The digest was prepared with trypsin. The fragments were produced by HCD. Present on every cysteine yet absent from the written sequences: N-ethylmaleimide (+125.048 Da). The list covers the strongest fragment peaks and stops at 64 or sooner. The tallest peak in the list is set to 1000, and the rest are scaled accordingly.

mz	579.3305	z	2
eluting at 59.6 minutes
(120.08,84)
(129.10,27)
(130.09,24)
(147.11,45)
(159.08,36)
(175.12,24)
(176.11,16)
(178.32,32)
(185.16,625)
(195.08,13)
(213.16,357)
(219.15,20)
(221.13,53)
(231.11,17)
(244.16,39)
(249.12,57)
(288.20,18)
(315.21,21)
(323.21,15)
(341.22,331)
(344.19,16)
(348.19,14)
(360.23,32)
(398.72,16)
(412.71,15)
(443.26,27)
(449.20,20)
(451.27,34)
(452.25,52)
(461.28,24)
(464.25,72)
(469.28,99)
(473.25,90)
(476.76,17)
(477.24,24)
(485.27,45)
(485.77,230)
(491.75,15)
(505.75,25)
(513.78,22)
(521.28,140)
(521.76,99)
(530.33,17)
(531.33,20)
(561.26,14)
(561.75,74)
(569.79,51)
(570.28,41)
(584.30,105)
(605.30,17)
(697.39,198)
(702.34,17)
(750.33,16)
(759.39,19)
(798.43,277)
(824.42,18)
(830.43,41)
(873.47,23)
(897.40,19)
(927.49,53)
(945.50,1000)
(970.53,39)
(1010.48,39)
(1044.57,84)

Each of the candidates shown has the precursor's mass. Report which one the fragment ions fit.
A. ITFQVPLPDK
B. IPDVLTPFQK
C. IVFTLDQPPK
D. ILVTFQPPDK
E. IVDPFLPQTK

Answer: C (IVFTLDQPPK). Number of matched b and y ions: 2 for A, 2 for B, 13 for C, 3 for D and 5 for E.

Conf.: 0.99
Ions assigned: 120.08 [imm(F)] | 129.10 [y1-H2O] | 130.09 [y1-NH3] | 147.11 [y1] | 185.16 [a2] | 213.16 [b2] | 221.13 [internal FT-CO] | 231.11 [internal FT-H2O] | 244.16 [y2] | 249.12 [internal FT] | 323.21 [y3-H2O] | 341.22 [y3] | 348.19 [internal VFT] | 360.23 [b3] | 443.26 [b4-H2O] | 451.27 [y4-H2O] | 452.25 [y4-NH3] | 461.28 [b4] | 464.25 [y8-H2O^2] | 469.28 [y4] | 473.25 [y8^2] | 513.78 [y9-H2O^2] | 584.30 [y5] | 697.39 [y6] | 798.43 [y7] | 927.49 [y8-H2O] | 945.50 [y8] | 1044.57 [y9]